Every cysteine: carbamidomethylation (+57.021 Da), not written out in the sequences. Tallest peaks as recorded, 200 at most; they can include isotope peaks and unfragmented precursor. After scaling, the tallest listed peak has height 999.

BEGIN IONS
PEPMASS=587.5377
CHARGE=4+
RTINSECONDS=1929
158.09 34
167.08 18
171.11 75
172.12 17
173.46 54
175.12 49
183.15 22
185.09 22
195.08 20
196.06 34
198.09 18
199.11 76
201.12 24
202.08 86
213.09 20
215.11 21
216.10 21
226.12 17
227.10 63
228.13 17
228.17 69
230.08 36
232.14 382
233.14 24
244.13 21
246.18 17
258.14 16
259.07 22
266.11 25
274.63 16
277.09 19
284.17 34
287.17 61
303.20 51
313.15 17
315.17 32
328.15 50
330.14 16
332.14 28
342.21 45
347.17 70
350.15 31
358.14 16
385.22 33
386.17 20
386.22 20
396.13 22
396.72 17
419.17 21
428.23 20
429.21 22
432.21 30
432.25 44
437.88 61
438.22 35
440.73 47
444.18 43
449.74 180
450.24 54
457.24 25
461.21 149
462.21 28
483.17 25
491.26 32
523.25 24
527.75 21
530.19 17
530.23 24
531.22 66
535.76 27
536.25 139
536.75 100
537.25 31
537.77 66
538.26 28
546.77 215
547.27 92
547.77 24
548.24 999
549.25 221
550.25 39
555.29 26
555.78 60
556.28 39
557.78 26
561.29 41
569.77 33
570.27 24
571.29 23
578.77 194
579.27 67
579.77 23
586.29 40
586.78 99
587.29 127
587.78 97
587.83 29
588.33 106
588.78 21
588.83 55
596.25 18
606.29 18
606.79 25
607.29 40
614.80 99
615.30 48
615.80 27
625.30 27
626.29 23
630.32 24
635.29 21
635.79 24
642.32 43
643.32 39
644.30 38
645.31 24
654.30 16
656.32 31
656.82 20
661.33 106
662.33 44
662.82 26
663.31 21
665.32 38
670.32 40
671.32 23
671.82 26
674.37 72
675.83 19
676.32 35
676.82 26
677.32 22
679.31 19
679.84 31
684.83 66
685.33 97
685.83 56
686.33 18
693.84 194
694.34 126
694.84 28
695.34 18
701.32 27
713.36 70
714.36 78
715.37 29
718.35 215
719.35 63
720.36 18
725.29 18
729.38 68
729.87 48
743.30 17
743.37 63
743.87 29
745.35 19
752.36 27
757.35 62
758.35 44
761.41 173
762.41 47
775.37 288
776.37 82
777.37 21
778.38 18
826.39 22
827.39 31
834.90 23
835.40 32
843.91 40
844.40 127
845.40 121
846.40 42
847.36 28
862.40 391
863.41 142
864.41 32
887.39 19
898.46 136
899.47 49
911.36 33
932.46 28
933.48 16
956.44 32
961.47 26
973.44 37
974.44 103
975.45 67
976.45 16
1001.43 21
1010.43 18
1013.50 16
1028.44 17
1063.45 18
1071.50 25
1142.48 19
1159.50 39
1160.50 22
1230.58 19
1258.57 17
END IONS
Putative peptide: VKNDNADGK[Methyl]GTNTGVSGGISNDGR
Posterior probability: 0.80
Neutral mass: 2346.122 Da
Fragment annotation:
548.24	y5+
862.40	y9+
232.14	y2+
775.37	y8+
549.25	y5+ M+1
718.35	y7+
693.84	b14++
461.21	y4+
863.41	y9+ M+1
844.40	y9-H2O+
694.34	b14++ M+1
845.40	y9-H2O+ M+1
661.33	y6+
614.80	b12++
685.33	b14-NH3++
202.08	internal-SN
776.37	y8+ M+1
171.11	internal-GI
347.17	y3+
228.17	b2+
531.22	y5-NH3+
684.83	b14-H2O++
743.37	b15++
719.35	y7+ M+1
757.35	b7+
685.83	b14-NH3++ M+1
175.12	y1+
615.30	b12++ M+1
342.21	b3+
758.35	b7+ M+1
662.33	y6+ M+1
642.32	b6+
444.18	y4-NH3+
846.40	y9-H2O+ M+2
843.91	b18++
550.25	y5+ M+2
644.30	y6-NH3+
665.32	b13++
230.08	internal-ND
158.09	y1-NH3+
864.41	y9+ M+2
835.40	b18-NH3++
315.17	internal-DGK[Methyl]
656.32	b13-H2O++
743.87	b15++ M+1
694.84	b14++ M+2
462.21	y4+ M+1
615.80	b12++ M+2
625.30	b6-NH3+
701.32	y7-NH3+
961.47	y10+
557.78	b11++
606.79	b12-NH3++ M+1
457.24	b4+
266.11	y5-NH3++
201.12	internal-IS
233.14	y2+ M+1
645.31	y6-NH3+ M+1
530.23	y5-H2O+
571.29	b5+
834.90	b18-H2O++
626.29	b6-NH3+ M+1
215.11	y2-NH3+
216.10	internal-TN
244.13	internal-GVS
656.82	b13-H2O++ M+1
606.29	b12-NH3++
198.09	internal-TN-H2O
695.34	b14++ M+3
686.33	b14-NH3++ M+2
720.36	y7+ M+2
313.15	b6-NH3++
226.12	internal-GVS-H2O
228.13	internal-GGI
172.12	internal-GI M+1
274.63	y5++
258.14	internal-TGV
330.14	y3-NH3+
1013.50	b10+

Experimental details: Sample species: Fusobacterium nucleatum subsp. nucleatum ATCC 23726. The sample: strain: ATCC 23726; material: cells; genome: NZ_CP028109.1. The digest was prepared with trypsin. Acquisition: HCD on Orbitrap Fusion.